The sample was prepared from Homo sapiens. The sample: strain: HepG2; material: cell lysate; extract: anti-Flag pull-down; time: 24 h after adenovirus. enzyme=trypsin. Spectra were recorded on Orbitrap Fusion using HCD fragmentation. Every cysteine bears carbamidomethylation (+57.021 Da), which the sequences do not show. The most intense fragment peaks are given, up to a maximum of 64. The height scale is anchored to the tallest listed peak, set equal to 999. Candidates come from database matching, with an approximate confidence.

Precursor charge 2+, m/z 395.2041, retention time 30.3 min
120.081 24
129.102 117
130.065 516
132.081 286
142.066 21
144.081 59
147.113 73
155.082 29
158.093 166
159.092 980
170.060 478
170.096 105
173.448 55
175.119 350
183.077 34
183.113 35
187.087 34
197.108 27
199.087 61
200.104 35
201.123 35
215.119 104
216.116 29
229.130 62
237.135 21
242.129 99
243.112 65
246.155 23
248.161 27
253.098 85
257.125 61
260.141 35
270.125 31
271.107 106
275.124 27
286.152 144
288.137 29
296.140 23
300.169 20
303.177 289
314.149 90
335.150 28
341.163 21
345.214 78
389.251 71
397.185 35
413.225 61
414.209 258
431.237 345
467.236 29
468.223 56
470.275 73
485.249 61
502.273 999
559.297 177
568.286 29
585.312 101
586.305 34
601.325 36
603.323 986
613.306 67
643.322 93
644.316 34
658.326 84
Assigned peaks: 175.119 y1 | 246.155 y2 | 303.177 y3 | 431.237 y4 | 502.273 y5 | 603.323 y6 | 288.137 b2 | 158.093 y1-17 | 229.130 y2-17 | 286.152 y3-17 | 413.225 y4-18 | 414.209 y4-17 | 485.249 y5-17 | 585.312 y6-18 | 270.125 b2-18 | 341.163 b3-18 | 260.141 a2 | 200.104 AQ internal | 257.125 AQG internal | 159.092 imm W
Matches:
#1 WTAQGAR (confidence 90%)
Modifications: none
Theoretical neutral mass: 788.3929 Da
Precursor mass error: +0.9 ppm
Share of listed intensity explained: 58%
Bond coverage: 6 of 6